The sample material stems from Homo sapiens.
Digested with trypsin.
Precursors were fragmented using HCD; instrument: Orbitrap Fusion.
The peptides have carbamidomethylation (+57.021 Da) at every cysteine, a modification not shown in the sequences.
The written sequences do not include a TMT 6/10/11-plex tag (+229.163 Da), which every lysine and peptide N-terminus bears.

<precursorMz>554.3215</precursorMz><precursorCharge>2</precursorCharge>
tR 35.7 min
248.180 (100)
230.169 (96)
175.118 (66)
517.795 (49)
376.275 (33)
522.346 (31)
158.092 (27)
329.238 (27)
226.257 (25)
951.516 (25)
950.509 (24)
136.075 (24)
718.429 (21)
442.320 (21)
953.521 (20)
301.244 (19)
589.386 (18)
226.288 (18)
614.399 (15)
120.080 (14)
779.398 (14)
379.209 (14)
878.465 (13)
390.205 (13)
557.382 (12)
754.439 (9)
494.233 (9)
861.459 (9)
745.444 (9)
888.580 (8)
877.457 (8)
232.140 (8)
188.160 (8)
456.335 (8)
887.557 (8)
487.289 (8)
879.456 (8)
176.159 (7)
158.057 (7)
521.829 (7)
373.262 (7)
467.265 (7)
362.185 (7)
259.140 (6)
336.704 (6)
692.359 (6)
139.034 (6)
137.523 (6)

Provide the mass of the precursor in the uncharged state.
1106.628 Da, found by subtracting 1.00728 from the m/z and multiplying the difference by 2.

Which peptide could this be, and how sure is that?
VIFENTR [90%]

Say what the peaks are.
230.169,intact tag
175.118,y1
158.092,y1-NH3
329.238,b1
718.429,b4
442.320,b2
301.244,a1
589.386,b3
120.080,imm F
779.398,y6
390.205,y3
259.140,y2-NH3

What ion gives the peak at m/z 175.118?
mz=175.118; ion=y1; description=the last residue (R), charge 1+

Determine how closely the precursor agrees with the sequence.
Compared with the calculated m/z (554.3216), the error amounts to -0.2 ppm.

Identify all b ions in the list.
b1, b2, b3 and b4.

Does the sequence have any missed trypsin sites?
No, none.